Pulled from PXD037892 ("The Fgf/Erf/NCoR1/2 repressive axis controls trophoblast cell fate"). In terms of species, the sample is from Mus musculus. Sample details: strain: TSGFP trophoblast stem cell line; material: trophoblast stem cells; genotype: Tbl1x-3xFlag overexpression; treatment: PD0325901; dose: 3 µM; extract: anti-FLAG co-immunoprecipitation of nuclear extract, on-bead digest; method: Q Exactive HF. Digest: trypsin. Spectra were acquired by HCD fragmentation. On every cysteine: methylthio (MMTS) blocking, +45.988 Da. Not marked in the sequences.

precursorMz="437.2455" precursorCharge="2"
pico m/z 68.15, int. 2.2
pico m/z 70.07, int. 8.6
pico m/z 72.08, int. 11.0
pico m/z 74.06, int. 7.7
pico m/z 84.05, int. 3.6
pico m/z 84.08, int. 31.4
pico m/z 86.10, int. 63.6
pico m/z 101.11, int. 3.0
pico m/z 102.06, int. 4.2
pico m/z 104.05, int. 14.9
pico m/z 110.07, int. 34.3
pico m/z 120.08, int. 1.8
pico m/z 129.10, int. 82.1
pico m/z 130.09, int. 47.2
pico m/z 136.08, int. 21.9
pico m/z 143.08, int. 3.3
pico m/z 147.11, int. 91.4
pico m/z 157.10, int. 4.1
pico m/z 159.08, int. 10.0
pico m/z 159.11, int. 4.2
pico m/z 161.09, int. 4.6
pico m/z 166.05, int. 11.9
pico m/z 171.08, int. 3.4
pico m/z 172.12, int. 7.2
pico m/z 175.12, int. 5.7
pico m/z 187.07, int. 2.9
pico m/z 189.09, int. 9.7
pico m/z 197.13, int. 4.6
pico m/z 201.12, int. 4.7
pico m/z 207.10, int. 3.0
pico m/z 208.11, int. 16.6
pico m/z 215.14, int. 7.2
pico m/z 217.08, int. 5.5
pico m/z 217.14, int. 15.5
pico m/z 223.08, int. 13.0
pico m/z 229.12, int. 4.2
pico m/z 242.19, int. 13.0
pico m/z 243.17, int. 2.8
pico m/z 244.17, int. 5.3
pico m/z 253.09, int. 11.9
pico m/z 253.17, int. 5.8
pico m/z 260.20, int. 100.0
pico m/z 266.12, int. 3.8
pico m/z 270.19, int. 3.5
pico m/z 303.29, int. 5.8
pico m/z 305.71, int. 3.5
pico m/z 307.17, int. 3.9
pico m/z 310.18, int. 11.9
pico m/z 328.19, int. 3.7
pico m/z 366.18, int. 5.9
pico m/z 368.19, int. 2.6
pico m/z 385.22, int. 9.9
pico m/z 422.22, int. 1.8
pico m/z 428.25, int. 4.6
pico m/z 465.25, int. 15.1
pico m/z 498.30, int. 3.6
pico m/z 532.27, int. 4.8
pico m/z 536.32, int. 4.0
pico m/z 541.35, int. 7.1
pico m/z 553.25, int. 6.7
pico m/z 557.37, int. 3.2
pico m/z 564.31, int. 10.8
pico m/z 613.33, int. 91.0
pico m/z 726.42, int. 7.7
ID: HDLVVYK (very strong)
Mods: none
Theoretical neutral mass: 872.4756 Da
Error: +1.0 ppm
Share of listed intensity explained: 49%
Backbone bonds with an ion: 5 of 6
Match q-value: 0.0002
Protein: Dedicator of cytokinesis protein 5 (Dock5, B2RY04)
Organism: Mus musculus
Precursor neutral mass: 872.476 Da
Annotated peaks: immonium V 72.08; immonium K-NH3 84.08; immonium L/I 86.10; immonium K 101.11; immonium H 110.07; y1-H2O 129.10; y1-NH3 130.09; immonium Y 136.08; y1 147.11; b2 253.09; y2 310.18; int DLV 328.19; b3 366.18; b4 465.25; a5 536.32; b5 564.31
Likely interfering peptide: IRDIDLK, 2+, precursor 436.76. Ions: y2 260.20; b2 270.19; b3 385.22; b4 498.30; b5 613.33; b6 726.42